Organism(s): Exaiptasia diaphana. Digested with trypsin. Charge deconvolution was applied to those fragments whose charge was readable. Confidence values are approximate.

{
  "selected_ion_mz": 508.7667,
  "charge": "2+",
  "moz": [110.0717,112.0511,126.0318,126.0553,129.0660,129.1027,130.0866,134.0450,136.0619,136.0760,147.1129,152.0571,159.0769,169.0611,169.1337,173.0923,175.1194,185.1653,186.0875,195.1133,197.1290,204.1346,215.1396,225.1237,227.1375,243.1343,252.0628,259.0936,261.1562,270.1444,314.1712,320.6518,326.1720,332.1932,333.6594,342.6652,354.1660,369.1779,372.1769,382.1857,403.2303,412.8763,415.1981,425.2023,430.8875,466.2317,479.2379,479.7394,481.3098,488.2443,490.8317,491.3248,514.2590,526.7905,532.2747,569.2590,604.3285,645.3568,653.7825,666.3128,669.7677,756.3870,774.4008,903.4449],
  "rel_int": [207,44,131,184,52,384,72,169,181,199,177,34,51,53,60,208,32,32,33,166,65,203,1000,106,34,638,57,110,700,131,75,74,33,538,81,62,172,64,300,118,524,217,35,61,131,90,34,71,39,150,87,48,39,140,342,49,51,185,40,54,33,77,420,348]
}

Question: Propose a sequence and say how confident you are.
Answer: IEELEAAGGK (0.99)

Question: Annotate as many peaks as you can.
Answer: y(1) at 147.1129; y(2) at 204.1346; y(3) at 261.1562; y(4) at 332.1932; y(5) at 403.2303; y(6) at 532.2747; y(7) at 645.3568; y(8) at 774.4008; y(9) at 903.4449; b(2) at 243.1343; b(3) at 372.1769; y(1)-H2O at 129.1027; y(1)-NH3 at 130.0866; y(6)-H2O at 514.2590; b(2)-H2O at 225.1237; b(3)-H2O at 354.1660; a(2) at 215.1396; int AG at 129.0660; int AGG at 186.0875; int EE at 259.0936; int LEA at 314.1712